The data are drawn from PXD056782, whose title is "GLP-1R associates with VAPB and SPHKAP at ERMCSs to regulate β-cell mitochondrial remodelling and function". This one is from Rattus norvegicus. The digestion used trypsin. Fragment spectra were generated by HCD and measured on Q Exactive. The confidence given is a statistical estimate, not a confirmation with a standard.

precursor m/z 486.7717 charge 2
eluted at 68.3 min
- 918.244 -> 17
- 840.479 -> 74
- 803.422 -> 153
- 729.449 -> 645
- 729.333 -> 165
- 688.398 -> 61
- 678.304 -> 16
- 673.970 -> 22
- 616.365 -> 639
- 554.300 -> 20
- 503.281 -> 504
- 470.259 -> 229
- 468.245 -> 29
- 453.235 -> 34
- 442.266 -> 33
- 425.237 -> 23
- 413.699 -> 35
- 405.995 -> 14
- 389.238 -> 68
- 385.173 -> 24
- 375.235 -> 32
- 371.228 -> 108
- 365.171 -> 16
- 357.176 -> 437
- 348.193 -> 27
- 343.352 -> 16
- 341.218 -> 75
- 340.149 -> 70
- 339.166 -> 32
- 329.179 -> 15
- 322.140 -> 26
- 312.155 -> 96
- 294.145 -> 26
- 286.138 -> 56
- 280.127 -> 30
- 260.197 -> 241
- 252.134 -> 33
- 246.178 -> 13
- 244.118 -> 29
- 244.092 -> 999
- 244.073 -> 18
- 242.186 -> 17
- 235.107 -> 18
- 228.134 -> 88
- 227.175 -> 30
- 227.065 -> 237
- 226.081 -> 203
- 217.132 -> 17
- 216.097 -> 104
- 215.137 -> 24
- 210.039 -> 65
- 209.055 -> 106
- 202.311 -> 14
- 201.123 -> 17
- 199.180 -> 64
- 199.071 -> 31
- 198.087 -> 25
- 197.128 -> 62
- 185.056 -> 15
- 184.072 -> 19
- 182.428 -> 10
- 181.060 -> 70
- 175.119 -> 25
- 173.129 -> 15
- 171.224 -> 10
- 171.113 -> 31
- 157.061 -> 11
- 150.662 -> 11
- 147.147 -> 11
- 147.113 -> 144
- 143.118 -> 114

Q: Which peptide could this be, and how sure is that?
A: DQLINELK
Match confidence: very high, 99%
Competing matches: nothing close

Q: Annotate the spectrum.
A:
| m/z | ion |
|---|---|
| 147.113 | y1 |
| 260.197 | y2 |
| 389.238 | y3 |
| 503.281 | y4 |
| 616.365 | y5 |
| 729.449 | y6 |
| 244.092 | b2 |
| 357.176 | b3 |
| 470.259 | b4 |
| 242.186 | y2-H2O |
| 371.228 | y3-H2O |
| 840.479 | y7-NH3 |
| 226.081 | b2-H2O |
| 227.065 | b2-NH3 |
| 339.166 | b3-H2O |
| 340.149 | b3-NH3 |
| 453.235 | b4-NH3 |
| 216.097 | a2 |
| 329.179 | a3 |
| 442.266 | a4 |
| 199.180 | internal LI-CO |
| 227.175 | internal LI |
| 228.134 | internal IN |
| 341.218 | internal LIN |

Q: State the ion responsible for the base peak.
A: The ion observed at m/z 244.092 is b2. It represents the first 2 residues (DQ), charge 1+.